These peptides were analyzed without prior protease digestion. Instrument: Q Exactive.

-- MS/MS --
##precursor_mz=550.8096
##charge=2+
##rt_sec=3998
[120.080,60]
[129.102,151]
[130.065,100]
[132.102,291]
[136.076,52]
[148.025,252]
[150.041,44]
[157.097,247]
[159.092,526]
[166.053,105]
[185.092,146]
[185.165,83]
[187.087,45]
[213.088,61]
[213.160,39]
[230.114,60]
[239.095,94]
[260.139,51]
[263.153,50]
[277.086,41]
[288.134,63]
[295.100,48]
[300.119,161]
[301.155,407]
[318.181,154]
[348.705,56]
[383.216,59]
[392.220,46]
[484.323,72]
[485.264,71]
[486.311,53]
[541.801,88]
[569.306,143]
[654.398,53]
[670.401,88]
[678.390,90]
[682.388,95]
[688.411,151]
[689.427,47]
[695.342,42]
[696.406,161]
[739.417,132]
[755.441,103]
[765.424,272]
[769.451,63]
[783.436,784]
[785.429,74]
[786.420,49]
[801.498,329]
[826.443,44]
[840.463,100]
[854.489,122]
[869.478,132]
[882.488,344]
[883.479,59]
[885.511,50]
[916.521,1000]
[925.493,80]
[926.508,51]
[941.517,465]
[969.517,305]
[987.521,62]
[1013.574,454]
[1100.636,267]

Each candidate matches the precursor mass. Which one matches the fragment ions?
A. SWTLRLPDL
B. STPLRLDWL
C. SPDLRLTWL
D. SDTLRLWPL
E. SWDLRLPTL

Which one? C, SPDLRLTWL. Compare the matched b and y ions: 5 for A, 7 for B, 14 for C, 4 for D and 4 for E.

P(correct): 99%
Fragment ions: 132.102 is y1 | 157.097 is a2 | 159.092 is immonium W | 185.092 is b2 | 213.088 is int(PD) | 260.139 is int(TW-CO) | 288.134 is int(TW) | 300.119 is b3 | 318.181 is y2 | 383.216 is b7-H2O^2 | 392.220 is b7^2 | 484.323 is int(LRLT) | 485.264 is b8^2 | 541.801 is parent-H2O^2 | 569.306 is b5 | 670.401 is y5-H2O | 682.388 is b6 | 688.411 is y5 | 696.406 is int(PDLRLT) | 755.441 is a7 | 765.424 is b7-H2O | 783.436 is b7 | 801.498 is y6 | 916.521 is y7 | 941.517 is a8 | 969.517 is b8 | 1013.574 is y8